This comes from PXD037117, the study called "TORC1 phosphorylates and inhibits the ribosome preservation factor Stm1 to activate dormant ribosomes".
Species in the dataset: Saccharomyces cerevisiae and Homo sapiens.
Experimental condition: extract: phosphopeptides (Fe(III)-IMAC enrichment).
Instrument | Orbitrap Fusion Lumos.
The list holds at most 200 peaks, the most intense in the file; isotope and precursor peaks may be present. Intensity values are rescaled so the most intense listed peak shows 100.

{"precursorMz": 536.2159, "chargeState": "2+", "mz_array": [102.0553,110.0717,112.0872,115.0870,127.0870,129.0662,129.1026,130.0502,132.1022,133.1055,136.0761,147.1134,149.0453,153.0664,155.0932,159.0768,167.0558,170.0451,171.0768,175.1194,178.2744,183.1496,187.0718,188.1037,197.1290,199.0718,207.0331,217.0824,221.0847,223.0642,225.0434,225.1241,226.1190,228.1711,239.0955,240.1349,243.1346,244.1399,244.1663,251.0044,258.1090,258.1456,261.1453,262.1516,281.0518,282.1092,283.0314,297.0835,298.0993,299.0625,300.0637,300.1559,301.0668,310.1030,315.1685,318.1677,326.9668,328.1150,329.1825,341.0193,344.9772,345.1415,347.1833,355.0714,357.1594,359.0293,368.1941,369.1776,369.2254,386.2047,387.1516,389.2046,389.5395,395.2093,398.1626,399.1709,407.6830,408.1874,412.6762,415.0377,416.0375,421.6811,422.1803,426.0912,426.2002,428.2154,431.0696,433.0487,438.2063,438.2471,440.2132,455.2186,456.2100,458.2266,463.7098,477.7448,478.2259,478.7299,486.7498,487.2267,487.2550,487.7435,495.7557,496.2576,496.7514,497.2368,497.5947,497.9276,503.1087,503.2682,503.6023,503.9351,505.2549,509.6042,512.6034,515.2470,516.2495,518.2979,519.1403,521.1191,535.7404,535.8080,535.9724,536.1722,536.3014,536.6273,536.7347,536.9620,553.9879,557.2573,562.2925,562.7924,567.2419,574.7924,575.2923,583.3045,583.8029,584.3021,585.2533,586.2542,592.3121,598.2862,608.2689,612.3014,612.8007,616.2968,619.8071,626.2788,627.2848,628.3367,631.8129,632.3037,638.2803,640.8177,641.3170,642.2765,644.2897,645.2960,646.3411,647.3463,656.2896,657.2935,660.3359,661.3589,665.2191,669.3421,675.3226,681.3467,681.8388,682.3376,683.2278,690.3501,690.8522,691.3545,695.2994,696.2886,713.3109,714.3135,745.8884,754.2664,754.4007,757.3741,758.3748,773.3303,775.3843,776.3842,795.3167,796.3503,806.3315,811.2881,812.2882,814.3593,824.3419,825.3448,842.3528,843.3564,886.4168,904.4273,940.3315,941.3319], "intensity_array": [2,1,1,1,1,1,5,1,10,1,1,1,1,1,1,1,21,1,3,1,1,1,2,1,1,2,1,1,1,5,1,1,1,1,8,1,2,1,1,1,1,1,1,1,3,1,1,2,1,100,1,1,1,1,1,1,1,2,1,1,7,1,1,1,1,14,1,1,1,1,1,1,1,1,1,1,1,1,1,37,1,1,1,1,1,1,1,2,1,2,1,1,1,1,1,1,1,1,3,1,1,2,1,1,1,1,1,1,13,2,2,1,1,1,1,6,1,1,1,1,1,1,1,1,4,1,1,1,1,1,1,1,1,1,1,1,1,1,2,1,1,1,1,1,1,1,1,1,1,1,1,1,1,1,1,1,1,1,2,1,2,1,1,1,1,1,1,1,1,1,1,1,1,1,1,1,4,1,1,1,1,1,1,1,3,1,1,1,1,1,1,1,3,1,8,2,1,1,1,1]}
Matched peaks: no assignments
Leading candidate: not identified
Precursor neutral mass: 1070.417 Da